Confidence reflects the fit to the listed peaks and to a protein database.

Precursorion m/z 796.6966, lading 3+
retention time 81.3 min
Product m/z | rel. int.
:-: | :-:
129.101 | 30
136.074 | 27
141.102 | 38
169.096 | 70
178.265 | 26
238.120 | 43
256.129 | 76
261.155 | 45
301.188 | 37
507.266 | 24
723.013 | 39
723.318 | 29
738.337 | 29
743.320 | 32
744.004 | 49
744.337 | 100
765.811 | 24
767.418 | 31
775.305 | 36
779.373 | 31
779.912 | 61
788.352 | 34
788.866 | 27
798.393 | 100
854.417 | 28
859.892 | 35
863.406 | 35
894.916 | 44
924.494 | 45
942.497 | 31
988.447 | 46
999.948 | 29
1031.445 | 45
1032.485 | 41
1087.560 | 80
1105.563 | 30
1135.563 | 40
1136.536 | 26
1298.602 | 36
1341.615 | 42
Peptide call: GTPASWASM(+15.99)NAYSGHSFIM(+15.99)VNK
Reliability: fairly confident, 90%
Chemical formula: C104H154N28O33S2
Backbone bonds with an ion: 9 of 21
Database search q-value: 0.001
Precursor neutral mass: 2387.068 Da
Order taken from the database: G1-T2, S5-W6, A7-A11, S13-S16, F17-I18, M19-V20, N21-K22
Ions assigned: 129.10 = y1-H2O | 136.07 = imm(Y) | 238.12 = b3-H2O | 256.13 = b3 | 261.16 = y2 | 507.27 = y4 | 744.00 = y20^3 | 744.34 = y20^3 isotope | 767.42 = y6 | 894.92 = y16^2 | 1031.45 = y18^2 | 1135.56 = y10 | 1298.60 = y11

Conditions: Recorded for this sample: organism: Saccharomyces cerevisiae. Digestion enzyme: trypsin. Spectra were acquired by HCD fragmentation.